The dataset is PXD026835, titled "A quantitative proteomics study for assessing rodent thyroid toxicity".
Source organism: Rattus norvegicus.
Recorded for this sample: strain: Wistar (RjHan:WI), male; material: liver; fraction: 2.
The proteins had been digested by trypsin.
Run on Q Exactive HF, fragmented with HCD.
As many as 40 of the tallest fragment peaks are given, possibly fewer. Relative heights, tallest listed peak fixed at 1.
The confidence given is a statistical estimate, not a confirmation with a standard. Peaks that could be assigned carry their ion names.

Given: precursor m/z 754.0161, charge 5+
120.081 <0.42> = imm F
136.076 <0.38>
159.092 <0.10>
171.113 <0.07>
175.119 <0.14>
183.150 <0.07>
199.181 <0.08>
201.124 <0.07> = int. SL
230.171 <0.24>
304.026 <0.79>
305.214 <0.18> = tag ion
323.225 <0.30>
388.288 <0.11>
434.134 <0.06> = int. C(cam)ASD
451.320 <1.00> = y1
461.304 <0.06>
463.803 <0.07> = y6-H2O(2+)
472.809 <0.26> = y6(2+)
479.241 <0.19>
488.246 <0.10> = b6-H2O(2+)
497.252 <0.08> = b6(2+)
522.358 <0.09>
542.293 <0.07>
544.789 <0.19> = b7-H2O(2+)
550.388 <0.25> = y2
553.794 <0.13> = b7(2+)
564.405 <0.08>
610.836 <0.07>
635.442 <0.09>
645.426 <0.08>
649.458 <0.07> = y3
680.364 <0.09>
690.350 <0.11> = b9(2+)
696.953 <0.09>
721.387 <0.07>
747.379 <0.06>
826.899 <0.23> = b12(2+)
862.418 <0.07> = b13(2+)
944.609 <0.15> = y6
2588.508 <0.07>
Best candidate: (tmtpro)-EHTFSSLLC(cam)ASDAELSETLSLLLPPTVVK(tmtpro)
Probability correct: 90%
PTMs: a TMTpro tag on the N-terminus, carbamidomethylation on C9 and a TMTpro tag on K29
Calculated mass: 3765.0407 Da
Bonds covered: 9 of 28
Observed mass: 3765.044 Da